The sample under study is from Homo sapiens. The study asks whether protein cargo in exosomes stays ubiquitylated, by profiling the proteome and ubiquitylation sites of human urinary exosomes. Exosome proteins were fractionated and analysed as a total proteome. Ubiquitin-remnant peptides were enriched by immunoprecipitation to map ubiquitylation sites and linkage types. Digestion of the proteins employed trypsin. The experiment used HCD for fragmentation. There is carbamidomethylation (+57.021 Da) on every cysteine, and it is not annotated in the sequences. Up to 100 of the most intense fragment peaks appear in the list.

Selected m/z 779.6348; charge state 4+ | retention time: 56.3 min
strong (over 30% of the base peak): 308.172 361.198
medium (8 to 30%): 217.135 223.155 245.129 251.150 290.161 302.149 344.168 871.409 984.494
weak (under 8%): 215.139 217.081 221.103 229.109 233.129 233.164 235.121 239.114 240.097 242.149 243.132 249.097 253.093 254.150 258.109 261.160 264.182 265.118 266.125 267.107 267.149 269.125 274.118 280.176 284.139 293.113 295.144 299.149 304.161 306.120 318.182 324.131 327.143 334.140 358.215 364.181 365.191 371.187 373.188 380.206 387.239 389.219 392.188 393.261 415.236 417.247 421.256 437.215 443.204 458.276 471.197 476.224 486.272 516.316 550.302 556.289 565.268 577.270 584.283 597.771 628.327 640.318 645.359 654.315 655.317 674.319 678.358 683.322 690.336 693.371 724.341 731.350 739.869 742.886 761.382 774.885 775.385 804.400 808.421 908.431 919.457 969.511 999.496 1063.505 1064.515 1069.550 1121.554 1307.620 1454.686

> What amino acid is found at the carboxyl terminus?
It is arginine (R).

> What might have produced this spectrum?
  LGHIEQM[Oxidation]THPFGLAIFGEHLFFTDWR (99%)

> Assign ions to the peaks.
y2 361.20; y3 476.22; y4 577.27; y5 724.34; y6 871.41; y7 984.49; y8 1121.55; y11 1454.69; b3 308.17; b4 421.26; b5 550.30; b6 678.36; b9 1063.51; b11 1307.62; b11^2 654.32; b14^2 774.89; y2-NH3 344.17; b3-H2O 290.16; b8-H2O 908.43; b9-CH4SO 999.50; a3 280.18; a4 393.26; p-NH3^4 775.39; int(IE-CO) 215.14; int(TD) 217.08; int(PF-CO) 217.14; int(TH-H2O) 221.10; int(HI-CO) 223.16; int(IF-CO) 233.16; int(HP) 235.12; int(TH) 239.11; int(EQ-H2O) 240.10; int(GLA) 242.15; int(IE) 243.13; int(PF) 245.13; int(EH-H2O) 249.10; int(HI) 251.15; int(EQ) 258.11; int(IF) 261.16; int(EH) 267.11; int(FF-CO) 267.15; int(FF) 295.14; int(PFG) 302.15; int(GEH-H2O) 306.12; int(FGL) 318.18; int(GEH) 324.13; int(FGE) 334.14; int(FGLA) 389.22; int(PFGL) 415.24; int(GHIE) 437.22; int(FGEH) 471.20; int(PFGLA) 486.27; b9+i 1064.52

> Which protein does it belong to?
Low-density lipoprotein receptor-related protein 2 (LRP2, P98164), residues 907 to 932.

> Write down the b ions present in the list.
b3, b4, b5, b6, b9, b11 and b14.

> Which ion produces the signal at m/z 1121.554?
The m/z 1121.554 peak is y8, meaning the last 8 residues (HLFFTDWR), charge 1+.